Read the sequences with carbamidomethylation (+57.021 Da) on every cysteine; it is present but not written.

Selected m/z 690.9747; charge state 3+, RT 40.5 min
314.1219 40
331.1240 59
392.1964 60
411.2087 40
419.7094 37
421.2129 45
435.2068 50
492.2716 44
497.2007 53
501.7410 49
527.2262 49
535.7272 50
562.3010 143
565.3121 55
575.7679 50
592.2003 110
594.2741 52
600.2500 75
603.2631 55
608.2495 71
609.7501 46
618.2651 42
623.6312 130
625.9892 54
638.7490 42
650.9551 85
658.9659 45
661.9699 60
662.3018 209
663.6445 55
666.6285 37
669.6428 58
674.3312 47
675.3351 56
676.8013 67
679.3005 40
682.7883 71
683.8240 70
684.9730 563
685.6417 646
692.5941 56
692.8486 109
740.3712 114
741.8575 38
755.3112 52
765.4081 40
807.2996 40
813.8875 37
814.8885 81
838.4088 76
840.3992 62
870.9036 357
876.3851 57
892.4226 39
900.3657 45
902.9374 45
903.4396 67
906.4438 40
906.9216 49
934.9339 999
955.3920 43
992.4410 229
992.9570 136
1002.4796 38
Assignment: SDGANM[Oxidation]LHLDYFEGLMNK - 99%
Chemical formula: C89H135N23O30S2
Calculated monoisotopic mass: 2069.9187 Da
Mass error: -7.9 ppm
Backbone bonds with an ion: 10 of 17
Precursor neutral mass: 2069.902 Da
Order not fixed by the main ion series: G3-A4, H8-D10, F12-E13, G14-L15, M16-K18
Annotated peaks:
mz,ion
392.1964,y3+ +MNK
562.3010,y5+ +GL
838.4088,y7+ +FE
419.7094,y7++
683.8240,y11++
740.3712,y12++ +L
813.8875,y13++ +M[Oxidation]
870.9036,y14++ +N
934.9339,y16++ +GA
992.4410,y17++ +D
661.9699,y17+++
331.1240,b4+
592.2003,b6+ +NM[Oxidation]
535.7272,b10++
755.3112,b13++ +YFE
902.9374,y16-CH4SO++
608.2495,b11-H2O++
669.6428,precursor-CH4SO+++
684.9730,precursor-H2O+++
497.2007,int(YFEG)
903.4396,y16-CH4SO++ isotope

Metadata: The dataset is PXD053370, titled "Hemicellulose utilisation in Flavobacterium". In terms of species, the sample is from Flavobacterium sp. F52. Sample conditions: strain: DSM2064 (UW101); material: whole cells; medium: minimal A medium with glucose. Protein cleavage by trypsin. Acquisition was done on Orbitrap Fusion.